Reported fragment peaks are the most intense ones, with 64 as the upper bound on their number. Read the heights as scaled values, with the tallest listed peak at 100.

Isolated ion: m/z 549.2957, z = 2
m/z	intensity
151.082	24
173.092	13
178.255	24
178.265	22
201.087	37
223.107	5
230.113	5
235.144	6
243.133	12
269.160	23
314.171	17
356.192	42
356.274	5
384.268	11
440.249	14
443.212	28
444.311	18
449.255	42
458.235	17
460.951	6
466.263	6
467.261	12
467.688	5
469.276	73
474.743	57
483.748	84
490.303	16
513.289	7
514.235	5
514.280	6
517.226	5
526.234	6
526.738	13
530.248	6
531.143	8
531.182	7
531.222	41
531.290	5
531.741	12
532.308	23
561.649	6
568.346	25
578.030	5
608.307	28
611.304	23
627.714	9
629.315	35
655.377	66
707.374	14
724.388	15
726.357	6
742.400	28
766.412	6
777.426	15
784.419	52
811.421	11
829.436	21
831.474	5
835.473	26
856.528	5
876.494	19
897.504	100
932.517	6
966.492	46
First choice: AELESVLSHL, probability 99%
Mods: none
Calculated mass: 1096.5764 Da
Intensity explained: 65%
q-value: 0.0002
Fragment assignments:
  269.160 y2
  356.192 y3
  469.276 y4
  568.346 y5
  655.377 y6
  784.419 y7
  897.504 y8
  449.255 y8(2+)
  201.087 b2
  314.171 b3
  443.212 b4
  530.248 b5
  629.315 b6
  742.400 b7
  829.436 b8
  966.492 b9
  483.748 b9(2+)
  766.412 y7-H2O
  440.249 y8-H2O(2+)
  611.304 b6-H2O
  724.388 b7-H2O
  811.421 b8-H2O
  474.743 b9-H2O(2+)
  173.092 a2
  243.133 int EL

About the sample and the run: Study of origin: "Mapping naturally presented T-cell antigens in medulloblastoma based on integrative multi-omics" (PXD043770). The sample originates from Homo sapiens. No protease was added before measurement. Which instrument and fragmentation? Orbitrap Fusion Lumos and CID.